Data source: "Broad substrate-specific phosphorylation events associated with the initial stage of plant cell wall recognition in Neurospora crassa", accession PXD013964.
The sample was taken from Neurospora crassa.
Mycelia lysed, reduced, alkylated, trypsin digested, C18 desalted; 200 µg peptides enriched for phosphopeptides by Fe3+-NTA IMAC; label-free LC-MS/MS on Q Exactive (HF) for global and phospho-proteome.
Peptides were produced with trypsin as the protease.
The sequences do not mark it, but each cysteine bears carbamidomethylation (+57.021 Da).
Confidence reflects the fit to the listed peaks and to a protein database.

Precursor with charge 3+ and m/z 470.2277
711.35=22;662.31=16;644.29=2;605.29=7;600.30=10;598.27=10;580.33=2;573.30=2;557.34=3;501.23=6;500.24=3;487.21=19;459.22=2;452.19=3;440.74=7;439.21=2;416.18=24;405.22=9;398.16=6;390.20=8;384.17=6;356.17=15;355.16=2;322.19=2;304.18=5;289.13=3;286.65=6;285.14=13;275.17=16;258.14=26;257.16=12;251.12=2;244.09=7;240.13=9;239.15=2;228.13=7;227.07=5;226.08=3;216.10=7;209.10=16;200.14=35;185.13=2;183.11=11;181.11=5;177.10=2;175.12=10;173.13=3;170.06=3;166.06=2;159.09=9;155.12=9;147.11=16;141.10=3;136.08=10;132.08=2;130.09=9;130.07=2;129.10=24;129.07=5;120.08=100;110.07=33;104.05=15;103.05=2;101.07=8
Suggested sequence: MFHALFGSQDQK (confident)
Mods: none
Molecular formula: C63H93N17O18S
Calculated mass: 1407.6605 Da
Mass error: +0.5 ppm
Share of listed intensity explained: 67%
Cleavages seen: 8 of 11
Measured neutral mass: 1407.661 Da
Order not fixed by the main ion series: M1-H3, S8-Q9
Fragment assignments: [(101.07, "imm(Q)"), (104.05, "imm(M)"), (110.07, "imm(H)"), (120.08, "imm(F)"), (129.10, "y_1-H2O"), (130.09, "y_1-NH3"), (147.11, "y_1"), (181.11, "int(HA-CO)"), (185.13, "int(AL)"), (209.10, "int(HA)"), (216.10, "int(SQ)"), (244.09, "int(QD)"), (251.12, "a_2"), (257.16, "y_2-H2O"), (258.14, "y_2-NH3"), (275.17, "y_2"), (285.14, "int(FH)"), (322.19, "int(HAL)"), (356.17, "int(FHA)"), (390.20, "y_3"), (398.16, "b_3-H2O"), (416.18, "b_3"), (459.22, "a_4"), (487.21, "b_4"), (500.24, "y_4-H2O"), (501.23, "y_4-NH3"), (600.30, "b_5"), (605.29, "y_5"), (644.29, "y_6-H2O"), (662.31, "y_6")]